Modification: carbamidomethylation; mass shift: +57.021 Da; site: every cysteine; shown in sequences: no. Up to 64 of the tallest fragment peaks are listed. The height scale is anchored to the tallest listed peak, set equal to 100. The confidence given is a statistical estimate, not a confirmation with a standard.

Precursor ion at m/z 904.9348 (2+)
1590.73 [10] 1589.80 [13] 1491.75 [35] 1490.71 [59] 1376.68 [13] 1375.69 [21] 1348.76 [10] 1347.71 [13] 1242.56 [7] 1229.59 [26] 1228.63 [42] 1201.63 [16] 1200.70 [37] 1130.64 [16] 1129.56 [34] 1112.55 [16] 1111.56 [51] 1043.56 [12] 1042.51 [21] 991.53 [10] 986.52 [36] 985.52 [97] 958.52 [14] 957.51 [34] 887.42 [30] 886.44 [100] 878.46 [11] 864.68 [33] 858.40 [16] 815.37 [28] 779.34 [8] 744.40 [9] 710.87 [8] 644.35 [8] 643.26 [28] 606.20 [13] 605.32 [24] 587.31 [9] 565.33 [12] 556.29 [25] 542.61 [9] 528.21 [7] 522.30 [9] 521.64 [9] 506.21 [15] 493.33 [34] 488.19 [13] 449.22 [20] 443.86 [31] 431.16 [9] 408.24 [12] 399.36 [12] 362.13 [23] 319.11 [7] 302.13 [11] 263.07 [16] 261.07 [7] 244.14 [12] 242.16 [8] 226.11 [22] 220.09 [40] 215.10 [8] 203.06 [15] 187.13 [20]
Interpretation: RGTGGVDTAAVGSVFDVSN (confidence 0.90)
Calculated mass: 1807.8701 Da
Share of listed intensity explained: 64%
Cleavages seen: 12 of 18
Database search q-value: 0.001
Marked peaks: y(2)-NH3 203.06; y(2) 220.09; y(3)-NH3 302.13; y(3) 319.11; b(9)++ 408.24; b(10)++ 443.86; b(11)++ 493.33; b(6) 528.21; b(13)++ 565.33; b(7) 643.26; b(7) iso1 644.35; b(8) 744.40; b(9) 815.37; a(10) 858.40; b(10) 886.44; b(10) iso1 887.42; b(11) 985.52; b(11) iso1 986.52; b(12) 1042.51; b(12) iso1 1043.56; b(13)-H2O 1111.56; b(13) 1129.56; b(13) iso1 1130.64; b(14) 1228.63; b(14) iso1 1229.59; a(15) 1347.71; b(15) 1375.69; b(15) iso1 1376.68; b(16) 1490.71; b(16) iso1 1491.75; b(17) 1589.80; b(17) iso1 1590.73

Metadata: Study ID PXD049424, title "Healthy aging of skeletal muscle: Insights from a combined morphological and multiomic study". The sample was taken from Homo sapiens. Experimental condition: material: skeletal muscle biopsy; clinical group: healthy (no neuromuscular disorder); extract: whole tissue protein lysate, tryptic digest. Peptides were produced with trypsin as the protease. For these measurements the instrument was Orbitrap Fusion Lumos and fragmentation was done by HCD. Fragment masses are of low resolution, good to about 0.5 m/z.